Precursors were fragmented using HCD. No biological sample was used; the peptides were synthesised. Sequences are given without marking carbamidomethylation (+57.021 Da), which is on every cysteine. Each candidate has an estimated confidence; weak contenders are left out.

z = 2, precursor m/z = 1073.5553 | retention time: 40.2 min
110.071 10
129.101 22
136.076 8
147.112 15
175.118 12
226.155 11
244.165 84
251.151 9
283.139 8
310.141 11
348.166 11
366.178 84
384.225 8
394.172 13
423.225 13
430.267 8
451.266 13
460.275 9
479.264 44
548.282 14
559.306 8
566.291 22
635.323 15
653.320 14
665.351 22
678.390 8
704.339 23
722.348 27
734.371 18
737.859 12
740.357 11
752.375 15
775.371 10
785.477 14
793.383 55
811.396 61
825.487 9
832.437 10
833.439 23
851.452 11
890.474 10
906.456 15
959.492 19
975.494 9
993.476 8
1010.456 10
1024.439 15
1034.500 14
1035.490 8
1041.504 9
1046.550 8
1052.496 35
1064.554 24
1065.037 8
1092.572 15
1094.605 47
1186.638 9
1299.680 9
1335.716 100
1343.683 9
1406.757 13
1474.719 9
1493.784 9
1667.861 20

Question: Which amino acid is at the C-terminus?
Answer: K, lysine.

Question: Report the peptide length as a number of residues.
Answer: It contains 21 residues.

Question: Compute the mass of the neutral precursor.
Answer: M = (m/z − 1.00728) × 2 = 2145.096 Da.

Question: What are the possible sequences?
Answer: IDHLSSSAPGSPPDLLESVPK (99%)

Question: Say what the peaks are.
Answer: 110.071 is imm H; 129.101 is y1-H2O+; 147.112 is y1+; 226.155 is y2-H2O+; 244.165 is y2+; 251.151 is int. HL; 310.141 is int. PPD; 348.166 is b3-H2O+; 366.178 is b3+; 423.225 is int. PPDL; 430.267 is y4+; 451.266 is a4+; 479.264 is b4+; 548.282 is b5-H2O+; 559.306 is y5+; 566.291 is b5+; 635.323 is b6-H2O+; 653.320 is b6+; 665.351 is int. PPDLLE; 722.348 is b7-H2O+; 737.859 is b15++; 740.357 is b7+; 785.477 is y7+; 793.383 is b8-H2O+; 811.396 is b8+; 959.492 is y19++; 1034.500 is b11-H2O+; 1052.496 is b11+; 1064.554 is p-H2O++; 1065.037 is p-NH3++; 1094.605 is y10+; 1335.716 is y13+; 1406.757 is y14+; 1474.719 is b15+; 1493.784 is y15+; 1667.861 is y17+

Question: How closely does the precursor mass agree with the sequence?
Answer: Since the calculated m/z is 1073.5550, the error works out to +0.3 ppm.

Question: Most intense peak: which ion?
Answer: Peak m/z 1335.716 -> y13+: the last 13 residues (PGSPPDLLESVPK), charge 1+.

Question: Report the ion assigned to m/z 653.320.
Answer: m/z 653.320: b6+, the first 6 residues (IDHLSS), charge 1+.